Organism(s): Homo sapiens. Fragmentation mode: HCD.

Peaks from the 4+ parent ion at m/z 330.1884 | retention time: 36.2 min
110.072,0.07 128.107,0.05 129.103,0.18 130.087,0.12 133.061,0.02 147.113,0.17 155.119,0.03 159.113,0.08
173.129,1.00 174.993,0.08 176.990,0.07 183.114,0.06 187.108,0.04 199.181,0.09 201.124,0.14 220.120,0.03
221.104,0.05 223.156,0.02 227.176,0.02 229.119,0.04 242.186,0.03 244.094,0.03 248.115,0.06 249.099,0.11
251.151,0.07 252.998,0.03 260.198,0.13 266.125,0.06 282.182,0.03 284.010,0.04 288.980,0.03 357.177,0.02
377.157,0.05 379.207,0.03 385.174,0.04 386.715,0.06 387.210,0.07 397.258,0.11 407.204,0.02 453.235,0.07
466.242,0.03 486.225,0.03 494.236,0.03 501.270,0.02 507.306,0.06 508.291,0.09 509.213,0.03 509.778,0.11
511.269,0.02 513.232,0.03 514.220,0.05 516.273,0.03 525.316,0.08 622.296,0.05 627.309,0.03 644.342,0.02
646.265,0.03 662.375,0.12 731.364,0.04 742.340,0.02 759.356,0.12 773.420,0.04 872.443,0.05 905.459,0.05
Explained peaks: 147.113 -> y1 | 260.198 -> y2 | 397.258 -> y3 | 525.316 -> y4 | 662.375 -> y5 | 905.459 -> y7 | 453.235 -> y7++ | 509.778 -> y8++ | 187.108 -> b2 | 129.103 -> y1-H2O | 130.087 -> y1-NH3 | 242.186 -> y2-H2O | 507.306 -> y4-H2O | 508.291 -> y4-NH3 | 387.210 -> y6-NH3++ | 282.182 -> b3-H2O | 159.113 -> a2 | 357.177 -> internal LDQ | 494.236 -> internal LDQH | 509.213 -> internal DQHQ | 516.273 -> internal HQHL | 110.072 -> imm(H)
Likeliest peptide: VSLLDQHQHLK
Match confidence: high
Calculated mass: 1316.7201 Da
Matched intensity: 37%
Observed mass: 1316.724 Da